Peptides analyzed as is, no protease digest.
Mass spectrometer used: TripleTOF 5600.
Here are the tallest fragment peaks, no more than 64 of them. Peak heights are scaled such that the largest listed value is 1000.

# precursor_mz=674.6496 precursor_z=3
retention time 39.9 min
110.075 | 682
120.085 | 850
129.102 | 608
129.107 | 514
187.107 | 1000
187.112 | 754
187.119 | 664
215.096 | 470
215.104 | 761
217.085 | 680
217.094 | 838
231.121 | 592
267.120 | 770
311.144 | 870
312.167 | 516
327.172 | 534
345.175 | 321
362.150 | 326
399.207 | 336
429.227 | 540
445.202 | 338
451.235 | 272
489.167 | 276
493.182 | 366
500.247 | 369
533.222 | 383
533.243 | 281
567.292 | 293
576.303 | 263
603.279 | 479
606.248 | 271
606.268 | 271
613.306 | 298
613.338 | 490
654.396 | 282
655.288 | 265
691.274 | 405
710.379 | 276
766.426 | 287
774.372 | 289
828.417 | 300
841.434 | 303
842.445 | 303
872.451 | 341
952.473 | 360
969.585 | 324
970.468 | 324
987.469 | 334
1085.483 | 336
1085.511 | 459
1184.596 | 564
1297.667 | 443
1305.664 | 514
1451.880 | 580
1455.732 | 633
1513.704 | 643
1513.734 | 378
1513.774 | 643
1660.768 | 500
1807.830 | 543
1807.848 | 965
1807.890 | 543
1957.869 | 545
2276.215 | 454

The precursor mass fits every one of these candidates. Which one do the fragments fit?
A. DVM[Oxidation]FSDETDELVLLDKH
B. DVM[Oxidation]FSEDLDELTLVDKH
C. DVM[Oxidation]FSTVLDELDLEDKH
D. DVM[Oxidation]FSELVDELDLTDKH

(D)
Ion types: b and y; matched: 3 for A, 4 for B, 3 for C and 10 for D.

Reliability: confident
Fragment annotation:
500.247 y4
613.338 y5
841.434 y7
970.468 y8
1085.511 y9
1184.596 y10
1297.667 y11
1513.734 y13
1807.848 y15
215.104 b2
952.473 y8-H2O
774.372 b7-CH4SO
187.107 a2
345.175 int(TDK)
842.445 y7 isotope